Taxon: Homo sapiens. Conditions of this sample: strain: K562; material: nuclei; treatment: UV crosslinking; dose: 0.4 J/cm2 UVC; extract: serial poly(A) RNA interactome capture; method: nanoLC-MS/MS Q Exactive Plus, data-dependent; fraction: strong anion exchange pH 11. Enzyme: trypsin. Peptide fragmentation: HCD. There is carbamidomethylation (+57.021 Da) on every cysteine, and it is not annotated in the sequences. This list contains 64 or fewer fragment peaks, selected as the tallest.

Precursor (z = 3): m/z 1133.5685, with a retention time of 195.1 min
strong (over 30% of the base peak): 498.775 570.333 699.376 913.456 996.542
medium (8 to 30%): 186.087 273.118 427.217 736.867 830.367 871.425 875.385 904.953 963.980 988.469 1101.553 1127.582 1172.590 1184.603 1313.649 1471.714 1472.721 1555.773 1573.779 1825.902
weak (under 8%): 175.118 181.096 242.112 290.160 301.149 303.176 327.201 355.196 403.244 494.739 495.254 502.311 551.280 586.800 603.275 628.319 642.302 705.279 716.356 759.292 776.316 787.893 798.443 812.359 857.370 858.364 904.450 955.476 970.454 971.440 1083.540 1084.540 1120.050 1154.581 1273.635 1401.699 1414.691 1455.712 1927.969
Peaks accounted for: 175.118: y1, 303.176: y2, 570.333: y5, 699.376: y6, 798.443: y7, 996.542: y9, 498.775: y9^2, 1127.582: y10, 1184.603: y11, 1313.649: y12, 1414.691: y13, 1471.714: y14, 1825.902: y18, 913.456: y18^2, 963.980: y19^2, 186.087: b2, 273.118: b3, 705.279: b7, 776.316: b8, 875.385: b9, 988.469: b10, 1101.553: b11, 1172.590: b12, 1273.635: b13, 1401.699: b14, 1472.721: b15, 1573.779: b16, 1927.969: b20, 904.450: y18-H2O^2, 759.292: b8-NH3, 857.370: b9-H2O, 858.364: b9-NH3, 970.454: b10-H2O, 971.440: b10-NH3, 1083.540: b11-H2O, 1154.581: b12-H2O, 1455.712: b15-NH3, 1555.773: b16-H2O, 242.112: int(GSP), 301.149: int(ATQ), 355.196: int(PSGL), 427.217: int(PTVE), 603.275: int(PN[Deamidated]GYAV), 904.953: y18-H2O^2+i, 1084.540: b11-H2O+i
Leading candidate: QGSPN[Deamidated]GYAVLLATQATPSGLGTEGMPTVEPGLQR, 0.99
Modifications: deamidation on N5; Theoretical neutral mass: 3397.6824 Da; Mass error: +0.4 ppm; Intensity explained: 85%; Backbone bonds with an ion: 23 of 33; From protein: Putative RNA-binding protein 15B (RBM15B, Q8NDT2); Position in protein: 785-818; Taxon: Homo sapiens; Precursor neutral mass: 3397.684 Da